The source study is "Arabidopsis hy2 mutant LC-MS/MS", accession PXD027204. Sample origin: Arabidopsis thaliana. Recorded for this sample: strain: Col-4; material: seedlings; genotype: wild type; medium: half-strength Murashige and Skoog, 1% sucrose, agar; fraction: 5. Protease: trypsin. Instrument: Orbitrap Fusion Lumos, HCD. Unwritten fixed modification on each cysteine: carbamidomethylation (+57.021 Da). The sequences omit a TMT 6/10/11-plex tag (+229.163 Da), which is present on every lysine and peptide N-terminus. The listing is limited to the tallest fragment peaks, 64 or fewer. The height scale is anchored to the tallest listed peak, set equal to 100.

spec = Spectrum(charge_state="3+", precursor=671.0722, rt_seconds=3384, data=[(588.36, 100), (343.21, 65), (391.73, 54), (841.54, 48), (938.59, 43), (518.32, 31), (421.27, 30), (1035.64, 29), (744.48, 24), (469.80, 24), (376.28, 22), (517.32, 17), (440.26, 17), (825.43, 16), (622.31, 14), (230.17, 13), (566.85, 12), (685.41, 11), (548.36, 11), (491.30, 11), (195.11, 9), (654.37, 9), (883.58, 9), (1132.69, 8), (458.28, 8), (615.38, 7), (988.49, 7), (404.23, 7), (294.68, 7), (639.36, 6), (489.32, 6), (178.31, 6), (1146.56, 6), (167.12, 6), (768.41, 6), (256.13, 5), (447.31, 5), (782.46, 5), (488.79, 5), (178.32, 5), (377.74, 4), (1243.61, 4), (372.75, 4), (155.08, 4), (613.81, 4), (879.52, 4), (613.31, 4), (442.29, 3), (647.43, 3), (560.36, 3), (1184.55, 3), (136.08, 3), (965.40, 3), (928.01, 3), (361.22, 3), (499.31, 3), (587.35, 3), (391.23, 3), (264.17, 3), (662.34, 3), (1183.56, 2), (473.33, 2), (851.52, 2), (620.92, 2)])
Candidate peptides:
- SSIAPPPPPPPPVTAK [high]
Modifications: only the fixed ones
Formula: C89[13C]8H157N19[15N]2O24
Monoisotopic mass: 2010.1919 Da
Precursor mass error: +1.4 ppm
Share of listed intensity explained: 61%
Bonds covered: 14 of 15
Neutral mass: 2010.195 Da
Peak labels: 167.12 internal PP-CO | 195.11 internal PP | 230.17 cleaved tag | 372.75 y5 2+ | 376.28 y1 | 391.23 internal PPPV | 404.23 b2 | 421.27 y6 2+ | 447.31 y2 | 469.80 y7 2+ | 489.32 a3 | 499.31 b3-H2O | 517.32 b3 | 518.32 y8 2+ | 548.36 y3 | 560.36 a4 | 566.85 y9 2+ | 588.36 b4 | 615.38 y10 2+ | 647.43 y4 | 685.41 b5 | 744.48 y5 | 782.46 b6 | 841.54 y6 | 851.52 a7 | 879.52 b7 | 938.59 y7 | 1035.64 y8 | 1132.69 y9